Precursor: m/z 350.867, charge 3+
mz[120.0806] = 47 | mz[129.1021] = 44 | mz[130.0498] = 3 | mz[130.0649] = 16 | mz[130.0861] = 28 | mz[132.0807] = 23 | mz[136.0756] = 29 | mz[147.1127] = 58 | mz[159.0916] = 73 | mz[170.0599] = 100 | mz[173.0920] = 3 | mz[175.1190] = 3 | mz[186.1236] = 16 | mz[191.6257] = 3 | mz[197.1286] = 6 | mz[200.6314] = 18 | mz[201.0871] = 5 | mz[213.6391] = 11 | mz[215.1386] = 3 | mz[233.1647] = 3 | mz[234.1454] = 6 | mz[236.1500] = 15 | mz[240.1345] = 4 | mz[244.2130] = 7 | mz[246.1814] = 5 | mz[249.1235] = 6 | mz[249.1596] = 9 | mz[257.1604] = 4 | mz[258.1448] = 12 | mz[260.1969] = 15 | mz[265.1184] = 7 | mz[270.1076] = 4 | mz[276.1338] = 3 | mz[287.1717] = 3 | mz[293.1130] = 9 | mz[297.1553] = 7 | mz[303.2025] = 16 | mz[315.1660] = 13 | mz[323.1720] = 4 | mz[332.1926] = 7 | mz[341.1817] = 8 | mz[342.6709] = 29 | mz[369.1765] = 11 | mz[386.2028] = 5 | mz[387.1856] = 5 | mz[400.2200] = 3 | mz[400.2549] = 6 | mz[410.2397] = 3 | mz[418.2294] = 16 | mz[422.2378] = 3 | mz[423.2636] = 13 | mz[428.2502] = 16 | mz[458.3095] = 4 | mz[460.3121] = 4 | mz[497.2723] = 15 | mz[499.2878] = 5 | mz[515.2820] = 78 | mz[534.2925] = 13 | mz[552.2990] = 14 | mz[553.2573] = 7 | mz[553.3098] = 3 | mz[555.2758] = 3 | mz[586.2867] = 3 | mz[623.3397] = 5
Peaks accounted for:
y(1) +K	147.1127
y(2) +I	260.1969
y(3) +Y	423.2636
y(4) +E	552.2990
y(5) +A	623.3397
b(2) +GK	186.1236
b(3) +E	315.1660
b(4) +I	428.2502
b(5) +A	499.2878
y(1)-H2O	129.1021
y(1)-NH3	130.0861
y(4)-H2O	534.2925
b(3)-H2O	297.1553
b(4)-H2O	410.2397
a(3)	287.1717
a(4)	400.2549
immonium Y	136.0756
Sequence: GKEIAEYIK
Match confidence: near certain
Modifications: none
Matched intensity: 31%
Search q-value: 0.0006
Organism: Entamoeba histolytica

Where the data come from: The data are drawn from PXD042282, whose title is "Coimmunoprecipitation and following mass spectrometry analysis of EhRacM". The sample was prepared from Entamoeba histolytica HM-1:IMSS. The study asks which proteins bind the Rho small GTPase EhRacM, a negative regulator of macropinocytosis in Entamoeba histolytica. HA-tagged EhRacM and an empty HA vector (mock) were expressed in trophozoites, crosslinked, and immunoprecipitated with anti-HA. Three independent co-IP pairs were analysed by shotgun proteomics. Conditions of this sample: strain: HM-1:IMSS; material: trophozoites; genotype: empty vector (pEhEx-HA mock); treatment: DSP crosslinking; medium: BIS medium; extract: anti-HA co-immunoprecipitation eluate. enzyme=trypsin. Tandem mass spectra were obtained on Orbitrap Fusion Lumos.